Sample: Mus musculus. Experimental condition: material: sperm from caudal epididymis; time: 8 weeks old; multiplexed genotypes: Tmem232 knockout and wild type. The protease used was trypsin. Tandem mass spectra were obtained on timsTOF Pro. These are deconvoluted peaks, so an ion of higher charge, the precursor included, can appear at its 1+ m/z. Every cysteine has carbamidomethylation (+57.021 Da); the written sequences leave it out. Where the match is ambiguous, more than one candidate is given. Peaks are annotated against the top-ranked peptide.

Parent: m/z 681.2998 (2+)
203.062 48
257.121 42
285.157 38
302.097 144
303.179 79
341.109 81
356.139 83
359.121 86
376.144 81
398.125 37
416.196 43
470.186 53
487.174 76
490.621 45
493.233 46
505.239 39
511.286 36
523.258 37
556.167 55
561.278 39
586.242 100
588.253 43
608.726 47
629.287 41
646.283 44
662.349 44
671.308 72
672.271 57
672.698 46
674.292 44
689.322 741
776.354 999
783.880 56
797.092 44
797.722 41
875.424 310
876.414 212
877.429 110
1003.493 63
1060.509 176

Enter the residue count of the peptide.
A total of 13 residues.

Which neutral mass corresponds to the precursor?
The neutral mass is 1360.585 Da, from (m/z − 1.00728) × 2.

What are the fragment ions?
y2 at 303.179, y4 at 505.239, y6 at 689.322, y7 at 776.354, y8 at 875.424, y9 at 1003.493, y10 at 1060.509, b3 at 302.097, b4 at 359.121, b5 at 487.174, b6 at 586.242, y6-H2O at 671.308, y9-H2O++ at 493.233, b4-H2O at 341.109, GQV internal at 285.157

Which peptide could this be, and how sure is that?
DDAGQVSPSSDQR - very high

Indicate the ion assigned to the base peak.
The signal at m/z 776.354 corresponds to y7, namely the last 7 residues (SPSSDQR), charge 1+.

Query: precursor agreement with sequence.
Theoretical m/z = 681.3000, thus error = -0.3 ppm.

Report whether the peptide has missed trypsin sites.
There are none.